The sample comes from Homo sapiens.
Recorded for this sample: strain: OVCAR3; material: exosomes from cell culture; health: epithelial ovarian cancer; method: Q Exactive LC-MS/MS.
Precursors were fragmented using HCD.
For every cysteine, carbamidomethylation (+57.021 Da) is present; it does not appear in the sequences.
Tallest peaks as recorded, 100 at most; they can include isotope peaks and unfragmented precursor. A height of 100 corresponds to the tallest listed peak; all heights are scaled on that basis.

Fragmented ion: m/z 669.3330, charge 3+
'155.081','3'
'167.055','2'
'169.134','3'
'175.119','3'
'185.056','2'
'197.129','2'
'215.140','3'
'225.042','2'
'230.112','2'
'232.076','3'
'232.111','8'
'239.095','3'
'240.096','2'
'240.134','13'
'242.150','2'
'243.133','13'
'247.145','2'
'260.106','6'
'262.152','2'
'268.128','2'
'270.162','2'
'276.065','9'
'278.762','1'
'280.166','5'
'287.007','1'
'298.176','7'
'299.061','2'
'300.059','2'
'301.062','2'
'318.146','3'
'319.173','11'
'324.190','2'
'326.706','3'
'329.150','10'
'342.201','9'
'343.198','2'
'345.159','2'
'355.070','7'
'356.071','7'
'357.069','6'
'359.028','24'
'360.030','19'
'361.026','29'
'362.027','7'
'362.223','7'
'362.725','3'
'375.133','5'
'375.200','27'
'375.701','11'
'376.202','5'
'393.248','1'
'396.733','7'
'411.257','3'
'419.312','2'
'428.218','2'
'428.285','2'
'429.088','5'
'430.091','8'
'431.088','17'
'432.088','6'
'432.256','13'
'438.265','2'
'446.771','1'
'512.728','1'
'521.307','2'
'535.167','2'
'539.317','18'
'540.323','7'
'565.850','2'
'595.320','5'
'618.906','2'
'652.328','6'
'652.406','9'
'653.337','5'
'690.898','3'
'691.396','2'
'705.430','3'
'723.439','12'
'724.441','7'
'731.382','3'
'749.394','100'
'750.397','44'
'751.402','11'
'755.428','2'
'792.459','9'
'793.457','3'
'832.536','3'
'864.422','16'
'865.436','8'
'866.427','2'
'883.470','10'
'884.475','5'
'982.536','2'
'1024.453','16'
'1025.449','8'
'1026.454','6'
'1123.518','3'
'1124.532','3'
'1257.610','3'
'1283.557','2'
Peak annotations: 175.119 = y1 +R, 262.152 = y2 +S, 319.173 = y3 +G, 432.256 = y4 +I, 595.320 = y5 +Y, 749.394 = y7 +PG, 375.200 = y7^2, 864.422 = y8 +D, 1024.453 = y9 +C, 512.728 = y9^2, 1123.518 = y10 +V, 1283.557 = y11 +C, 197.129 = b2 +PV, 298.176 = b3 +T, 411.257 = b4 +L, 539.317 = b5 +Q, 652.406 = b6 +L, 723.439 = b7 +A, 883.470 = b8 +C, 982.536 = b9 +V, 731.382 = y7-18, 280.166 = b3-18, 393.248 = b4-18, 521.307 = b5-18, 705.430 = b7-18, 169.134 = a2, 155.081 = internal-PG, 215.140 = internal-TL, 232.076 = internal-AC, 232.111 = internal-CV-28, 242.150 = internal-LQ, 260.106 = internal-CV, 276.065 = internal-CD, 318.146 = internal-PGY, 343.198 = internal-TLQ, 345.159 = internal-LAC, 375.133 = internal-VCD, 535.167 = internal-CVCD, 375.701 = y7^2+i, 376.202 = y7^2+2i, 540.323 = b5+i, 724.441 = b7+i, 750.397 = y7+i, 751.402 = y7+2i, 884.475 = b8+i, 1025.449 = y9+i, 1026.454 = y9+2i
Leading candidate: PVTLQLACVCDPGYIGSR
Assignment confidence: firm, 99%
Mods: only the fixed ones
Elemental formula: C86H140N24O27S2
Calculated mass: 2004.9761 Da
Measured neutral mass: 2004.977 Da